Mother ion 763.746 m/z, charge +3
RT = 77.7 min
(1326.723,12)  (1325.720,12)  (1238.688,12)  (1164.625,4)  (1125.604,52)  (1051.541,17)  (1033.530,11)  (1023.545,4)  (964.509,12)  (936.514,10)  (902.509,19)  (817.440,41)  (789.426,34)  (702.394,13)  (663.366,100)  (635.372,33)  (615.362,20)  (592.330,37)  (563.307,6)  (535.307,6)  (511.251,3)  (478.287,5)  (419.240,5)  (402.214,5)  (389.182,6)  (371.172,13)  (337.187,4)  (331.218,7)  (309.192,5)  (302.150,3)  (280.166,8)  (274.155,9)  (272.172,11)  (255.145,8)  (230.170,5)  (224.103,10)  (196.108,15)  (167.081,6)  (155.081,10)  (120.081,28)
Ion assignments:
y2+ +PR 272.172
y3+ +F 419.240
y5+ +PV 615.362
y6+ +S 702.394
y7+ +S 789.426
y8+ +L 902.509
y11+ +GS[Dehydrated]P 1125.604
y11++ 563.307
y12+ +L 1238.688
y13+ +S 1325.720
b1+ +[TMT6plex]-T 331.218
b2+ +F 478.287
b3+ +G 535.307
b4+ +G 592.330
b5+ +A 663.366
b7+ +PG 817.440
b8+ +F 964.509
b9+ +S 1051.541
b10+ +L 1164.625
y2-NH3+ 255.145
y3-NH3+ 402.214
b9-H2O+ 1033.530
a5+ 635.372
a8+ 936.514
a9+ 1023.545
internal PG 155.081
internal S[Dehydrated]P 167.081
internal GS[Dehydrated]P 224.103
internal S[Dehydrated]PL 280.166
internal PGF 302.150
internal LGS[Dehydrated]P 337.187
internal PGFS 389.182
imm(F) 120.081
whole tag 230.170
y13+ isotope 1326.723
Proposed peptides:
1. [TMT6plex]-TFGGAPGFSLGS[Dehydrated]PLSSPVFPR - 0.85
2. other - 0.15
PTMs: a TMT 6/10/11-plex tag on the N-terminus and dehydration on S12; Elemental formula: C105[13C]4H162N25[15N]O28; Cleavages seen: 15 of 20; From protein: Desmin (Des, P31001); Residues: 17-37; Neutral mass: 2288.216 Da

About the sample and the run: Material from Mus musculus was analysed. Recorded for this sample: strain: C57BL/6J; material: quadriceps muscle; extract: TiO2 phosphopeptide enrichment (acetyl-lysine flow-through); sex: male; mixed groups: young, aged, aged + Corylin, pooled reference. Proteolysis: trypsin. Mass spectrometer used: Orbitrap Fusion Lumos.